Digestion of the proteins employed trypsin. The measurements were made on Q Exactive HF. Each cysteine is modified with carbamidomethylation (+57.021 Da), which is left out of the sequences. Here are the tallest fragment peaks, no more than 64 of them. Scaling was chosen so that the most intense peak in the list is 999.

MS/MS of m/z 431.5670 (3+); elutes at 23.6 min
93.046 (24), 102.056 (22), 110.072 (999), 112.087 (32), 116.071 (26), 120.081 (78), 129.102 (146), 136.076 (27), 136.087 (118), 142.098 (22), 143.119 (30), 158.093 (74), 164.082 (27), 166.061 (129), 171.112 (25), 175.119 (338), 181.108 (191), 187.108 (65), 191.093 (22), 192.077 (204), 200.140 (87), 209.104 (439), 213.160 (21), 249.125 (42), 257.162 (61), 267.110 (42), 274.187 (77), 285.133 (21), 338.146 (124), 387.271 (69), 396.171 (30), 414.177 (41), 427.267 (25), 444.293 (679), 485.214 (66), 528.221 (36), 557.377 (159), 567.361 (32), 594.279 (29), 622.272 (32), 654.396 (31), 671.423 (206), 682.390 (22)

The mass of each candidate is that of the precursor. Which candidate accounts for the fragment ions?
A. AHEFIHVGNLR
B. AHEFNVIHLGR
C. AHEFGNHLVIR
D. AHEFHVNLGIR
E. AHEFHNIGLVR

E, that is, AHEFHNIGLVR.

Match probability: 99%
Identified fragments:
102.056 → E immonium
110.072 → H immonium
112.087 → R-17 immonium
120.081 → F immonium
143.119 → IG-28 internal
158.093 → y1-17
171.112 → IG internal
175.119 → y1
181.108 → a2
191.093 → b2-18
209.104 → b2
213.160 → LV internal
257.162 → y2-17
267.110 → HE internal
274.187 → y2
285.133 → FH internal
338.146 → b3
387.271 → y3
414.177 → HEF internal
427.267 → y4-17
444.293 → y4
485.214 → b4
528.221 → EFHN internal
557.377 → y5
594.279 → a5
622.272 → b5
654.396 → y6-17
671.423 → y6